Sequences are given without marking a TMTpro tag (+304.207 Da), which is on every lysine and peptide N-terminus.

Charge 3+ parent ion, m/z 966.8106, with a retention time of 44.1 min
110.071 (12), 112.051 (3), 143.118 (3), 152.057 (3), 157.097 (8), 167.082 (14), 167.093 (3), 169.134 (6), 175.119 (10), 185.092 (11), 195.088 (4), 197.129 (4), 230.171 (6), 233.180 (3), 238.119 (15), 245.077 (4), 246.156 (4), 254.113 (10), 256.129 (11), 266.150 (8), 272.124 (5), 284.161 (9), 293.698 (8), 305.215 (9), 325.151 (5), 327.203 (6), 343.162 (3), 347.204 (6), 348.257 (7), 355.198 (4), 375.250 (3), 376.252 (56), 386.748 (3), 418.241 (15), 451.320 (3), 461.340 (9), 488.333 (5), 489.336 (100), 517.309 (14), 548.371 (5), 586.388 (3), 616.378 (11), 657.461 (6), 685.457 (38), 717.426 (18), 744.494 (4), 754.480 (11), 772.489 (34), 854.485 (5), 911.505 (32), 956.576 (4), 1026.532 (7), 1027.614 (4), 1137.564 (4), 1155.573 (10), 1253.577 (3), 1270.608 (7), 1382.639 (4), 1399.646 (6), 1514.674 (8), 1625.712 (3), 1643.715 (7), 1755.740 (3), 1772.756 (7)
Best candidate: AIPVSPSAVEEDEDEDGHTVVATAR
Chance of being right: 99%
Source protein: Tight junction protein 1 (TJP1, Q07157)
Residues: 1613-1637
Neutral mass: 2897.410 Da
Order not fixed by the main ion series: P6-S7
Fragment ions:
110.071 12 immonium H
112.051 3 ?
143.118 3 ?
152.057 3 ?
157.097 8 int(SP-CO)
167.082 14 int(SP-H2O)
167.093 3 int(GH-CO)
169.134 6 int(PV-CO)
175.119 10 y1+
185.092 11 int(SP)
195.088 4 int(GH)
197.129 4 int(PV)
230.171 6 ?
233.180 3 ?
238.119 15 int(PSA-H2O)
245.077 4 int(ED)
246.156 4 y2+
254.113 10 int(SPS-H2O)
256.129 11 int(PSA)
266.150 8 int(PVS-H2O)
272.124 5 int(SPS)
284.161 9 int(PVS)
293.698 8 ?
305.215 9 tag ion
325.151 5 ?
327.203 6 ?
343.162 3 int(SPSA)
347.204 6 y3+
348.257 7 a1+
355.198 4 int(PSAV)
375.250 3 ?
376.252 56 b1+
386.748 3 ?
418.241 15 y4+
451.320 3 ?
461.340 9 a2+
488.333 5 ?
489.336 100 b2+
517.309 14 y5+
548.371 5 ?
586.388 3 b3+
616.378 11 y6+
657.461 6 a4+
685.457 38 b4+
717.426 18 y7+
744.494 4 a5+
754.480 11 b5-H2O+
772.489 34 b5+
854.485 5 y8+
911.505 32 y9+
956.576 4 b7+
1026.532 7 y10+
1027.614 4 b8+
1137.564 4 y11-H2O+
1155.573 10 y11+
1253.577 3 y12-NH3+
1270.608 7 y12+
1382.639 4 ?
1399.646 6 y13+
1514.674 8 y14+
1625.712 3 y15-H2O+
1643.715 7 y15+
1755.740 3 y16-NH3+
1772.756 7 y16+

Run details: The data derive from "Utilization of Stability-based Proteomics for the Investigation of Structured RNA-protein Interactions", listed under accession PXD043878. Species sampled: Homo sapiens. The sample: strain: LNCaP; material: nuclear lysate. Enzymatic digestion was performed using trypsin. The peptide ions were fragmented by HCD; the mass spectrometer was Orbitrap Exploris 480.